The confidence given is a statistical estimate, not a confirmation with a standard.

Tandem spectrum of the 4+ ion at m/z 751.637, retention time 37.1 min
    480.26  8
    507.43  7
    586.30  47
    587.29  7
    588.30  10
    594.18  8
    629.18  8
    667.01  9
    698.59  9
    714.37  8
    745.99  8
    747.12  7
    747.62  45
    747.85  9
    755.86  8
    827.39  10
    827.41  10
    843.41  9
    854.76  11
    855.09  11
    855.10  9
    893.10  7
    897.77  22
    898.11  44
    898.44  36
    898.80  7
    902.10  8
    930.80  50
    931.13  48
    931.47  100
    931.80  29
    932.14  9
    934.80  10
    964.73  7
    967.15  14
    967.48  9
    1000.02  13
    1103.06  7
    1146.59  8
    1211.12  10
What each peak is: {"y6": 586.30, "y7 +Q": 714.37, "y8 +E": 843.41, "y23(3+)": 855.09, "y24(3+) +E": 898.11, "y25(3+) +V": 930.80, "b18(2+)": 1000.02, "b18(3+)": 667.01}
Assignment: NVVEGHFNIYKAARGELVYEQPLGDGK [90%]
Molecular formula: C135H207N37O41 | Theoretical neutral mass: 3002.5250 Da | Intensity explained: 28% | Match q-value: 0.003 | Protein: malate synthase (MS-ICL, Q8LPA6) | Residues: 145-171 | Measured neutral mass: 3002.519 Da

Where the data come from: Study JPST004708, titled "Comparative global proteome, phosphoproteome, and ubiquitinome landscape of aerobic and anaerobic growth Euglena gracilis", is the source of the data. The sample material stems from Euglena gracilis. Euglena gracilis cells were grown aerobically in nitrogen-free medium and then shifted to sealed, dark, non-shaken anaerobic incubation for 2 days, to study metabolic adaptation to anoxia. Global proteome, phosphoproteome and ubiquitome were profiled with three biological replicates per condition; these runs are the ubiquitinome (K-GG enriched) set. Cleavage enzyme: trypsin. Low-resolution MS/MS; allow 0.5 m/z on fragment masses.